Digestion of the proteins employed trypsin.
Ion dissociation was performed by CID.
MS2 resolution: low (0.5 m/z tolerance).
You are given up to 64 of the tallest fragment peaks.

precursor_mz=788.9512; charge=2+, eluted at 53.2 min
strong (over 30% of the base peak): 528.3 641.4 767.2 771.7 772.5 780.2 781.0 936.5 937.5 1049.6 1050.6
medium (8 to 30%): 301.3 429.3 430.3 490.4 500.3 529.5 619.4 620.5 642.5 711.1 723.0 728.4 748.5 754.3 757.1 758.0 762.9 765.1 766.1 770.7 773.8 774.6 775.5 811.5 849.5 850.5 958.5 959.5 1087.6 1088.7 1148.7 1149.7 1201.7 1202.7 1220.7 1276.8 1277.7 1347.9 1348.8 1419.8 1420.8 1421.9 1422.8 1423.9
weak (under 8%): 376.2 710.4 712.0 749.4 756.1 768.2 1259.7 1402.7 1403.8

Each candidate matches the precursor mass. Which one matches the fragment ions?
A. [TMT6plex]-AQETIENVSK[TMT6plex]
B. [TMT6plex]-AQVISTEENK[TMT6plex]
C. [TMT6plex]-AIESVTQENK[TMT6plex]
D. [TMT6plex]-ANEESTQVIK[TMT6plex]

Candidate B.

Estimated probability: 99%
Fragment assignments: {"y1": 376.2, "y2": 490.4, "y3": 619.4, "y4": 748.5, "y5": 849.5, "y6": 936.5, "y7": 1049.6, "y8": 1148.7, "y9": 1276.8, "b1": 301.3, "b2": 429.3, "b3": 528.3, "b4": 641.4, "b5": 728.4, "b7": 958.5, "b8": 1087.6, "b9": 1201.7, "y9-NH3": 1259.7, "b5-H2O": 710.4, "b6-H2O": 811.5, "a3": 500.3, "parent-H2O²⁺": 780.2, "b2 13C": 430.3, "b3 13C": 529.5, "b4 13C": 642.5, "y4 13C": 749.4, "y5 13C": 850.5, "y6 13C": 937.5, "b7 13C": 959.5, "b8 13C": 1088.7, "y8 13C": 1149.7}